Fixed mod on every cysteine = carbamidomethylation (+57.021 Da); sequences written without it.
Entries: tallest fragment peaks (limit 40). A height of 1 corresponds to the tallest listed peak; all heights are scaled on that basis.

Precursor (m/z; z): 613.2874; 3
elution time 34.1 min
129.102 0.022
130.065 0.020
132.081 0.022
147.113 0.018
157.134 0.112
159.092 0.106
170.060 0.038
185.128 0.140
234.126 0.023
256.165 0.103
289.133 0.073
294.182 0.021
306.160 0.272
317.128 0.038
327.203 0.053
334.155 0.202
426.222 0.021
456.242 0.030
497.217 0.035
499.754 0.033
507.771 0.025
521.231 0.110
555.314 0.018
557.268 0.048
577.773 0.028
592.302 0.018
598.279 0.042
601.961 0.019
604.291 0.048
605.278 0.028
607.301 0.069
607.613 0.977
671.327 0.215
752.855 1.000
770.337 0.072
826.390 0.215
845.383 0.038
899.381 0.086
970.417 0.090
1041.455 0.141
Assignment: WFYLDDSEEKVHNR (confidence 0.99)
Chemical formula: C83H116N22O26
Share of listed intensity explained: 68%
Backbone bonds with an ion: 7 of 13
Residues whose order the peaks leave open: L4-D5, E8-V11, H12-R14
Labelled peaks: y3 at 426.222, y7++ at 456.242, y8++ at 499.754, y9++ at 557.268, y11++ at 671.327, y12++ at 752.855, y13++ at 826.390, b2 at 334.155, b3 at 497.217, a2 at 306.160, prec-NH3+++ at 607.613, imm(W) at 159.092

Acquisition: Sample conditions: run type: standard. Dissociation method: HCD. These are synthetic peptides, not a digest.